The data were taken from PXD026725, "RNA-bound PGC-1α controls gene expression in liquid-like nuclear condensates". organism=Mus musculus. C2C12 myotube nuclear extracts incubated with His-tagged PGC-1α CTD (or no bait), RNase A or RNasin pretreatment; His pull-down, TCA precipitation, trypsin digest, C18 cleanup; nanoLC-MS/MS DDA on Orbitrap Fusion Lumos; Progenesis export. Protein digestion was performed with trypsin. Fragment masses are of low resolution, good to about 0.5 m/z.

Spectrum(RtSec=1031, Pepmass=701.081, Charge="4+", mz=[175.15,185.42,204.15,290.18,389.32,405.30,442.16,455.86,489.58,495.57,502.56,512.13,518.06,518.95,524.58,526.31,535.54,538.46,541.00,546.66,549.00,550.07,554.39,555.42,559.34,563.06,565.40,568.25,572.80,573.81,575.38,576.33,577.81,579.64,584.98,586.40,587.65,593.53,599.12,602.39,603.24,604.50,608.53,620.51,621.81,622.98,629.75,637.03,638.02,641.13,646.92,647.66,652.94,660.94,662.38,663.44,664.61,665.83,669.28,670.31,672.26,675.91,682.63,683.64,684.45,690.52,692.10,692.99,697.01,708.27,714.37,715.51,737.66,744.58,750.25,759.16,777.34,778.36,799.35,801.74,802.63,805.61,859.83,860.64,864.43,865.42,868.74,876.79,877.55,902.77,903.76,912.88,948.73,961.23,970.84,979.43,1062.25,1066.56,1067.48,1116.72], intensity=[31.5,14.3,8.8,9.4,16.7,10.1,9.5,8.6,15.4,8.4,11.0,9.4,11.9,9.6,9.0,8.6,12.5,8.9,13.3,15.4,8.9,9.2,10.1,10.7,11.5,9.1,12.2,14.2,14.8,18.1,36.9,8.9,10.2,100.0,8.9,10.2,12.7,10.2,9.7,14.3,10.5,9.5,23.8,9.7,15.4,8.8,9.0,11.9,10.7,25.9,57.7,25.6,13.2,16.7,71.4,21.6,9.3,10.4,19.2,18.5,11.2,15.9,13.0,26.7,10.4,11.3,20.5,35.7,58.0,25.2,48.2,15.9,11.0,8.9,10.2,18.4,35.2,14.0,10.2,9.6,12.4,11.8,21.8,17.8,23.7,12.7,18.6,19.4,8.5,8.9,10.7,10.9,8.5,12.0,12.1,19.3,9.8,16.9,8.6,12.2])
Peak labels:
175.15 → y1
290.18 → y2
389.32 → y3 or y7^2
575.38 → y5
576.33 → y5 isotope
579.64 → b16^3
586.40 → b10^2
646.92 → b18^3
662.38 → y6
663.44 → y6 isotope
714.37 → b20^3
777.34 → y7
778.36 → y7 isotope
864.43 → y8
865.42 → y8 isotope
868.74 → b16^2
912.88 → y18^2
979.43 → y9
1066.56 → y10
1067.48 → y10 isotope
Proposed peptide: GRRPKPERPPSTSSSDSDSDSGEVDR (prob. 0.99)
Explained intensity: 34%; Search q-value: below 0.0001; Protein match: Hepatoma-derived growth factor-related protein 2 (Hdgfl2, Q3UMU9); Protein positions: 291-316; Organism: Mus musculus; Observed mass: 2800.295 Da; Residues the ladder does not order: G1-R8, S11-D16, G22-V24